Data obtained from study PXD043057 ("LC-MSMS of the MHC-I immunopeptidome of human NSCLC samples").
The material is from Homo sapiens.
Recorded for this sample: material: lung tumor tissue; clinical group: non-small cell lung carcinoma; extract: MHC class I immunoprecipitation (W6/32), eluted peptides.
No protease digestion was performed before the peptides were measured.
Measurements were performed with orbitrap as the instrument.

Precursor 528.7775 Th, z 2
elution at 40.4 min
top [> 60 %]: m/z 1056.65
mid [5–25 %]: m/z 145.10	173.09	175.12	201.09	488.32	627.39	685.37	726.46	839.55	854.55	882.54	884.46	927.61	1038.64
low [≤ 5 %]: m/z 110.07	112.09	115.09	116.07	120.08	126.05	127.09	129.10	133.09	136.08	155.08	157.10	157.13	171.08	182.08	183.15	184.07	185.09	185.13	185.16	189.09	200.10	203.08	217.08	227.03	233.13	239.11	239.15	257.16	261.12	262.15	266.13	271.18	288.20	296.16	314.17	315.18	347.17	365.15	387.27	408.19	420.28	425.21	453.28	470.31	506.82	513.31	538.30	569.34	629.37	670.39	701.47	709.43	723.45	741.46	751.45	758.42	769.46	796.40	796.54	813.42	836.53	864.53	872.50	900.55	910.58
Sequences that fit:
1) TAAQFIYSR (confidence 99%)
Molecular formula: C48H73N13O14
Theoretical neutral mass: 1055.5400 Da
Error: +0.4 ppm
Matched intensity: 19%
Backbone bonds with an ion: 7 of 8
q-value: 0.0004
Identified fragments: 175.12 = y_1 | 262.15 = y_2 | 425.21 = y_3 | 538.30 = y_4 | 685.37 = y_5 | 813.42 = y_6 | 884.46 = y_7 | 173.09 = b_2 | 408.19 = y_3-NH3 | 796.40 = y_6-NH3 | 155.08 = b_2-H2O | 145.10 = a_2 | 112.09 = immonium R-NH3 | 120.08 = immonium F | 136.08 = immonium Y